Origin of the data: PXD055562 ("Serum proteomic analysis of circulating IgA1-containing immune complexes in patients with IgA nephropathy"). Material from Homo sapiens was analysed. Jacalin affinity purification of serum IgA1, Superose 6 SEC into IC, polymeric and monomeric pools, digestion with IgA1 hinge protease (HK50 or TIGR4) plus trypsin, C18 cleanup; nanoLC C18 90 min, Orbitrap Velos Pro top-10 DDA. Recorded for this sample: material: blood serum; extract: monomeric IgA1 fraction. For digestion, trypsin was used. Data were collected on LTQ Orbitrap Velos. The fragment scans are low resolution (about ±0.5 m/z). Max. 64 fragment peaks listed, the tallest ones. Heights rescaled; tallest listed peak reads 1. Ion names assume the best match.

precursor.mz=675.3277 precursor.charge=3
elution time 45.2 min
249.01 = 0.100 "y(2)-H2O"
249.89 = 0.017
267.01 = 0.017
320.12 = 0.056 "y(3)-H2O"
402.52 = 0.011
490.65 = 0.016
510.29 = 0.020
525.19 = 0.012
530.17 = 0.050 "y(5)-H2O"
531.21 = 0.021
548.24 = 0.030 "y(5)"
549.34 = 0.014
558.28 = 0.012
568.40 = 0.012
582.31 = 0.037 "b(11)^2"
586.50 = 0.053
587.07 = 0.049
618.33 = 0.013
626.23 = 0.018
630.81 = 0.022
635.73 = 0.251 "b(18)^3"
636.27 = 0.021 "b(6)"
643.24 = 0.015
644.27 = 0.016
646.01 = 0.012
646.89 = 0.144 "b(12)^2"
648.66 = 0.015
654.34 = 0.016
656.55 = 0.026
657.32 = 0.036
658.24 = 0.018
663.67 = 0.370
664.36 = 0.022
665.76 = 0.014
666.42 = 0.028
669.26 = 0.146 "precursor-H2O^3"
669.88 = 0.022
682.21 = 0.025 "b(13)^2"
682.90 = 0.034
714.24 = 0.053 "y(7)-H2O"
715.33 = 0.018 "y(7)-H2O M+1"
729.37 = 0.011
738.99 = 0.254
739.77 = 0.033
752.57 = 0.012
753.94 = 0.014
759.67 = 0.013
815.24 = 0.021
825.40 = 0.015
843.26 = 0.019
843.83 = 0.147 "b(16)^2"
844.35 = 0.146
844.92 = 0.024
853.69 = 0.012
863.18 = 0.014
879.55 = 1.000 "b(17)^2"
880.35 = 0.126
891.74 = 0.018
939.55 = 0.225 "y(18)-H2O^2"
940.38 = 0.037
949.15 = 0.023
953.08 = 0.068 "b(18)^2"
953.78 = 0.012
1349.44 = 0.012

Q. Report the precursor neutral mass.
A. Evaluating 3 × (m/z − 1.00728) gives 2022.961 Da.

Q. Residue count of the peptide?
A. The peptide is 19 residues long.

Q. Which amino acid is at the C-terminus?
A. T (threonine).

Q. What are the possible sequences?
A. KGDTFSCMVGHEALPLAFT - 99%

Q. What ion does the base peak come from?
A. m/z 879.55 is b(17)^2: the first 17 residues (KGDTFSCMVGHEALPLA), charge 2+.